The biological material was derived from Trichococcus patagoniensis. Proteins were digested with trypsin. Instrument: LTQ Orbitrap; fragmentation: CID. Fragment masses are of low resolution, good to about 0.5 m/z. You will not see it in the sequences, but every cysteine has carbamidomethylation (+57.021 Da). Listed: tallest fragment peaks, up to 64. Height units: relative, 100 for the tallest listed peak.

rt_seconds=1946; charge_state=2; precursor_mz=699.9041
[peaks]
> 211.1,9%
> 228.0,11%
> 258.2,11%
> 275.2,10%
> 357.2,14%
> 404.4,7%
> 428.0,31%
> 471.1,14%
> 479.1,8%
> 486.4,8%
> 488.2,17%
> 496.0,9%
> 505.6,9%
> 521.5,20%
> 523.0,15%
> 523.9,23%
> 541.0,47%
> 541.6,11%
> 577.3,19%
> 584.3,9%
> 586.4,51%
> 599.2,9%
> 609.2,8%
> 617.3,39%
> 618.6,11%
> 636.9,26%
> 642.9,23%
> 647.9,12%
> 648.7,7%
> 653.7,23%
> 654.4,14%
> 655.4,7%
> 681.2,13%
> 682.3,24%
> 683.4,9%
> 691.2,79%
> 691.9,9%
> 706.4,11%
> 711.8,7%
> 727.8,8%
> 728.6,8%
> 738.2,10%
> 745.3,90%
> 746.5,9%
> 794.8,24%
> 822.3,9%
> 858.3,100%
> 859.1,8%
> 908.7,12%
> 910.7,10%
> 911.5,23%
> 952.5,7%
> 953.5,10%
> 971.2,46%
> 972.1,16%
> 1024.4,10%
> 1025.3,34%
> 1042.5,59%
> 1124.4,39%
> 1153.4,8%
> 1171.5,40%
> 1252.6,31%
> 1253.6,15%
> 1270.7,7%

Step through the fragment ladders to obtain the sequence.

Converting the precursor at m/z 699.9041 (2+) to neutral mass gives 1397.794 Da.

With water plus a proton (19.018) as the starting point, the y ladder from the C-terminus reads:
y2 275.2: +256.2 = tentatively K/Q + K/Q
y4 488.2: +213.0 = tentatively G + R, or N + V, order unknown
y5 617.3: +129.1 = E
y6 745.3: +128.0 = K/Q
y7 858.3: +113.0 = L/I
y8 971.2: +112.9 = L/I
y9 1042.5: +71.3 = A
y10 1171.5: +129.0 = E
Difference between MH+ and the last y ion: 227.3 = tentatively A + R, or K/Q + V, or L/I + N, order unknown

b series | from N-terminus | start H+ (1.007):
b2 228.0: +227.0 = tentatively A + R, or K/Q + V, or L/I + N, order unknown
b4 428.0: +200.0 = tentatively A + E, or L/I + S, or T + V, order unknown
b5 541.0: +113.0 = L/I
b6 654.4: +113.4 = L/I
b8 911.5: +257.1 = tentatively A + W, or C(+57.02) + P, or E + K/Q, or R + T, order unknown
b9 1025.3: +113.8 = N
b10 1124.4: +99.1 = V
b11 1252.6: +128.2 = K/Q
From the last b ion to the whole peptide (MH+ - H2O): 128.2 = K/Q

Partial sequence: [227.0 Da]EALL(K/Q)ENV(K/Q)(K/Q). Mass does not tell L from I, so L stands for either.

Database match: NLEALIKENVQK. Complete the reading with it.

227.0 Da is NL, whose residues add up to 227.127.
Total: 1397.788 Da calculated, 1397.794 Da from the precursor.

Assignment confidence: confident, 99%
Peak identities: 858.3 y7+, 745.3 y6+, 691.2 precursor-H2O++, 1042.5 y9+, 586.4 y10++, 541.0 b5+, 971.2 y8+, 1171.5 y10+, 1124.4 b10+, 617.3 y5+, 1025.3 b9+, 428.0 b4+, 1252.6 b11+, 911.5 b8+, 523.9 b5-NH3+, 642.9 y11++, 488.2 y4+, 972.1 y8+ iso1, 523.0 b5-H2O+, 1253.6 b11+ iso1, 654.4 b6+, 357.2 b3+ or y3-NH3+, 471.1 y4-NH3+, 228.0 b2+, 275.2 y2+, 599.2 y5-H2O+, 211.1 b2-NH3+, 486.4 y8++, 655.4 b6+ iso1